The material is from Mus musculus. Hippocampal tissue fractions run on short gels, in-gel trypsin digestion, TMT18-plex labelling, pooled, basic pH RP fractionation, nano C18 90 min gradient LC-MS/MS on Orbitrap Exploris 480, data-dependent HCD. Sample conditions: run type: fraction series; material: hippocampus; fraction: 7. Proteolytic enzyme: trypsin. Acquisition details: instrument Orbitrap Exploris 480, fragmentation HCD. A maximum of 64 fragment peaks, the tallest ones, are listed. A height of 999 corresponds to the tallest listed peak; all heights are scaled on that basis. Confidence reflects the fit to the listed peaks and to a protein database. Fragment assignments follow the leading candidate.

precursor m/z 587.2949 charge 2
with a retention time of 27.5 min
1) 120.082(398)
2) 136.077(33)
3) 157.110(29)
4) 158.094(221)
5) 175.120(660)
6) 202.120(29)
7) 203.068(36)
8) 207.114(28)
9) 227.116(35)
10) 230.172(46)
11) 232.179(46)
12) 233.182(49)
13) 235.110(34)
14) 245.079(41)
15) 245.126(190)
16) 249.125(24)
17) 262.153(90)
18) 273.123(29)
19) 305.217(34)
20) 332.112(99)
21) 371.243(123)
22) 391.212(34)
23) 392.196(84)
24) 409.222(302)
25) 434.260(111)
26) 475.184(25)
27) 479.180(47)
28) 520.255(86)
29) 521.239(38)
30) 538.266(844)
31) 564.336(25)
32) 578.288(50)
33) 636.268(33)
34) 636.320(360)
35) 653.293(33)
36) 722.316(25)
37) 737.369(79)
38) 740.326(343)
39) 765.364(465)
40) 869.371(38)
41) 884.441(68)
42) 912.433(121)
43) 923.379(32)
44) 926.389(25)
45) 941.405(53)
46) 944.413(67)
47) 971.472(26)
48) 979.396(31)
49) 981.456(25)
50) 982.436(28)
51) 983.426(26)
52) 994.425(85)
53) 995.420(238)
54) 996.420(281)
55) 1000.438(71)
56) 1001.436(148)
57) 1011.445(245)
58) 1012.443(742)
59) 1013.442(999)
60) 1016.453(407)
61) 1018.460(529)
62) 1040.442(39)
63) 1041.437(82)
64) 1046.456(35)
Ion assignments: 175.12 -> y1 | 262.15 -> y2 | 409.22 -> y3 | 538.27 -> y4 | 653.29 -> y5 | 740.33 -> y6 | 434.26 -> b1 | 636.32 -> b3 | 765.36 -> b4 | 912.43 -> b5 | 157.11 -> y1-H2O | 158.09 -> y1-NH3 | 245.13 -> y2-NH3 | 391.21 -> y3-H2O | 392.20 -> y3-NH3 | 520.26 -> y4-H2O | 521.24 -> y4-NH3 | 636.27 -> y5-NH3 | 722.32 -> y6-H2O | 981.46 -> b6-H2O | 737.37 -> a4 | 884.44 -> a5 | 578.29 -> parent-H2O 2+ | 203.07 -> SD internal | 207.11 -> FS-CO internal | 235.11 -> FS internal | 245.08 -> DE internal | 332.11 -> SDE internal | 479.18 -> SDEF internal | 120.08 -> imm(F) | 305.22 -> whole tag
Shortlist:
#1 [+304.2071]-ESDEFSR | 0.99
Formula: C43[13C]7H77N11[15N]2O19
Intensity explained: 52%
Species: Mus musculus
Residues whose order the peaks leave open: none